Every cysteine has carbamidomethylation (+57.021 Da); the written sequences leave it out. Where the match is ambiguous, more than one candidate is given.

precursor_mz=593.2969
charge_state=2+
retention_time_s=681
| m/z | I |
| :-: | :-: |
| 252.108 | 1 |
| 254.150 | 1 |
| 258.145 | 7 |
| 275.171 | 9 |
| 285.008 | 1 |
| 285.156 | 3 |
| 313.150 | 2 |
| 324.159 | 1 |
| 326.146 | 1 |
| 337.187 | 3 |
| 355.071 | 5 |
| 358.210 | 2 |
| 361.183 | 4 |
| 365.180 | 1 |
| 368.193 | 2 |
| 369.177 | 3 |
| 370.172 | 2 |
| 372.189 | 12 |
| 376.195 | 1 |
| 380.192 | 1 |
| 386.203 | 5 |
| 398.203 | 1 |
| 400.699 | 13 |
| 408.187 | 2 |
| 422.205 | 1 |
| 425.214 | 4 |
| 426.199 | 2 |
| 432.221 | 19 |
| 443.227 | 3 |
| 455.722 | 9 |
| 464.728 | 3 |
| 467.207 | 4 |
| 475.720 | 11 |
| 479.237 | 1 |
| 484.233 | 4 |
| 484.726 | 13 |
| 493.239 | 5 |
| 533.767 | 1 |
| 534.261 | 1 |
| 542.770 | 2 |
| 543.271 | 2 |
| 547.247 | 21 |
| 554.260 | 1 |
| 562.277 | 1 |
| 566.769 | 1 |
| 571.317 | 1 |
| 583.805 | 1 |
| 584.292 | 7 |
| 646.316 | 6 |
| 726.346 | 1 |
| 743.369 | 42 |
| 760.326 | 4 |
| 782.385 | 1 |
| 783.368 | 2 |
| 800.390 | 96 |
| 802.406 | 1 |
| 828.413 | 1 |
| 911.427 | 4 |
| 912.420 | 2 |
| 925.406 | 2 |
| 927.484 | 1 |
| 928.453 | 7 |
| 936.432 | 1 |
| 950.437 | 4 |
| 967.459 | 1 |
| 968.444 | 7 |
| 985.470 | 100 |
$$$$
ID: TVGQGPVDAEGR
Assignment confidence: 99%
PTMs: none; Elemental formula: C48H80N16O19; Share of listed intensity explained: 85%; Bond coverage: 9 of 11; Neutral mass: 1184.579 Da
Ions assigned: y10 985.470, y8 800.390, y7 743.369, y5 547.247, y4 432.221, y10-NH3 2+ 484.726, y8 2+ 400.699, y7 2+ 372.189, y9-H2O 2+ 455.722, y10-NH3 968.444, y9 928.453, precursor-H2O 2+ 584.292, b3 258.145, y6 646.316, b4 386.203, y10 2+ 493.239, y9-NH3 911.427, y3 361.183, b5-H2O 425.214, y10-H2O 2+ 484.233, y9 2+ 464.728, b5 443.227, b4-NH3 369.177, int(VGQ) 285.156, a4 358.210, b5-NH3 426.199, y11 2+ iso1 543.271, y11 2+ 542.770, b4-H2O 368.193, y8-NH3 783.368, y11-NH3 2+ 534.261, y8-H2O 782.385, y7-NH3 726.346, y11-H2O 2+ 533.767, y10-H2O 967.459, int(GPV) 254.150

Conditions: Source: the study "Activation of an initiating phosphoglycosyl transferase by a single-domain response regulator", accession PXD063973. Sample: Myxococcus xanthus DK 1622. Experimental condition: strain: DK1622 background; material: cells. The proteins had been digested by trypsin. MS instrument: Orbitrap Exploris 480 | fragmentation: HCD.